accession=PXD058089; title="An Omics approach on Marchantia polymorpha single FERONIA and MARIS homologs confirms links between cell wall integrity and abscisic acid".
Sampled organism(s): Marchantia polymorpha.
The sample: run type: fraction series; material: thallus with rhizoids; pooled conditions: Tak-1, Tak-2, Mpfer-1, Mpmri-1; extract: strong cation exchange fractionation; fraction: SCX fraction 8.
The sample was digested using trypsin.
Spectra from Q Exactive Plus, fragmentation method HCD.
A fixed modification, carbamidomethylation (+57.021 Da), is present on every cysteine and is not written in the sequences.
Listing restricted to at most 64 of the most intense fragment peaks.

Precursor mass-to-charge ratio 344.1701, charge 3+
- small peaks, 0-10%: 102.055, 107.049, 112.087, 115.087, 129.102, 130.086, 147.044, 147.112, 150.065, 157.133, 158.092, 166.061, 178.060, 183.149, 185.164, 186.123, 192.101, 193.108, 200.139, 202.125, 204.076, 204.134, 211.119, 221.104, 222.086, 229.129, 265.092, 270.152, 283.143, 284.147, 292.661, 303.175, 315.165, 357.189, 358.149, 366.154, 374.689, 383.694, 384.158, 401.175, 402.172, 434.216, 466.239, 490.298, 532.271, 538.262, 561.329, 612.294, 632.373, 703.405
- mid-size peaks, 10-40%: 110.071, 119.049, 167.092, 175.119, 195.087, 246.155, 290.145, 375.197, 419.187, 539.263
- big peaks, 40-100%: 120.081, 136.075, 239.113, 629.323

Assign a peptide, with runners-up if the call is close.
YTHPLEDR
Probability correct: 99%

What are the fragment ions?
136.075: imm. Y, 629.323: y5, 239.113: internal TH, 175.119: y1, 110.071: imm. H, 290.145: y2, 419.187: y3, 532.271: y4, 315.165: y5²⁺, 211.119: internal TH-CO, 158.092: y1-NH3, 383.694: y6²⁺, 221.104: internal TH-H2O, 434.216: y7²⁺, 374.689: y6-H2O²⁺, 401.175: y3-H2O, 102.055: imm. E, 612.294: y5-NH3, 112.087: imm. R-NH3, 402.172: b3

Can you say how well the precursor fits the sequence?
The calculated m/z equals 344.1699; accordingly, the error equals +0.5 ppm.